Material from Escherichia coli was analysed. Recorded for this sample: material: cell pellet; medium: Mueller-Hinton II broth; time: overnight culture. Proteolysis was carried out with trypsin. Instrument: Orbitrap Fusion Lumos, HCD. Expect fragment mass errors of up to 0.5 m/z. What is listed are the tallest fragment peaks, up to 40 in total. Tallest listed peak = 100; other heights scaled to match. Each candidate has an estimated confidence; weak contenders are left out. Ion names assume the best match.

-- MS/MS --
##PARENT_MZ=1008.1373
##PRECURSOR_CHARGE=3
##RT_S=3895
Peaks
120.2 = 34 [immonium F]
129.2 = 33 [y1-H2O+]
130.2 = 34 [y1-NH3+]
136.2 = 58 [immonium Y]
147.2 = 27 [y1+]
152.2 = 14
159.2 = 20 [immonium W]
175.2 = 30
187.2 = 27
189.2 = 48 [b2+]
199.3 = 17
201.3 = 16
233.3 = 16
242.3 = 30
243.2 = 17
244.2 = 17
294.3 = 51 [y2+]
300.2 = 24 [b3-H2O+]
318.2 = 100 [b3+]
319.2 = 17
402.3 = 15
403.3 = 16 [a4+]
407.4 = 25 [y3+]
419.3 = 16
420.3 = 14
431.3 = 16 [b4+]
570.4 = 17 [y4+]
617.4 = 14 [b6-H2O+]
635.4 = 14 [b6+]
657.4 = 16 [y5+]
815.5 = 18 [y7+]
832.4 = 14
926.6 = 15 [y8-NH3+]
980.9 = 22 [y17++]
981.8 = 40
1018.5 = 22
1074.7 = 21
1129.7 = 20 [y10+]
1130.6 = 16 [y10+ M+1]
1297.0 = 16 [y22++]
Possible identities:
1. MGELGFIQWPC[Carbamidomethyl]RDTSDADQGTSYLFK 0.90
Modified residues: carbamidomethylation on C11
Elemental formula: C133H196N34O43S2
Calculated monoisotopic mass: 3021.3637 Da
Share of listed intensity explained: 66%
Backbone bonds with an ion: 12 of 25
Species: Escherichia coli
Precursor neutral mass: 3021.390 Da
Residues the ladder does not order: M1-G2, G5-F6, I7-W9, P10-D16, A17-Q19, G20-T21